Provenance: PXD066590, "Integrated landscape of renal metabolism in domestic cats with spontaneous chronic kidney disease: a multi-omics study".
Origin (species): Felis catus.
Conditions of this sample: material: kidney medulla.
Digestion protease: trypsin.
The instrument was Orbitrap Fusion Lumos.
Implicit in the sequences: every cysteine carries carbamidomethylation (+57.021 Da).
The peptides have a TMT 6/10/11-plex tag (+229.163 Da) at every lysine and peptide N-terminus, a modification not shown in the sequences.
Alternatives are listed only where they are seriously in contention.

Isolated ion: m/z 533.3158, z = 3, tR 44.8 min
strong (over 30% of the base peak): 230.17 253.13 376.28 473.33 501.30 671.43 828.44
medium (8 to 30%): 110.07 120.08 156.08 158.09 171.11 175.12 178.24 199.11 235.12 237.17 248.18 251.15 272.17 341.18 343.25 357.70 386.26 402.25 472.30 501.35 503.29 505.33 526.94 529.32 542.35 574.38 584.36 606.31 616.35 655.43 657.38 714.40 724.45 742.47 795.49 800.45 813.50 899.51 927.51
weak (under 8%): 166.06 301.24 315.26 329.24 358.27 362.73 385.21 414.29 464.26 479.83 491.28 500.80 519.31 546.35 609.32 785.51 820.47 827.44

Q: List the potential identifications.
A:
#1 LEGQGNVPTPK (0.99)

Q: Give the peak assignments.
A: 230.17 is intact tag; 237.17 is y2^2; 315.26 is a1; 343.25 is b1; 358.27 is y1-18; 376.28 is y1; 472.30 is b2; 473.33 is y2; 529.32 is b3; 574.38 is y3; 657.38 is b4; 671.43 is y4; 714.40 is b5; 800.45 is a6; 828.44 is b6; 899.51 is a7; 927.51 is b7

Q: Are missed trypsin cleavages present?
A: Zero missed sites.

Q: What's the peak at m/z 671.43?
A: m/z 671.43 is due to y4, that is, the last 4 residues (PTPK), charge 1+.

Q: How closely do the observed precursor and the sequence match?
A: The calculated m/z equals 533.3153; accordingly, the error equals +0.9 ppm.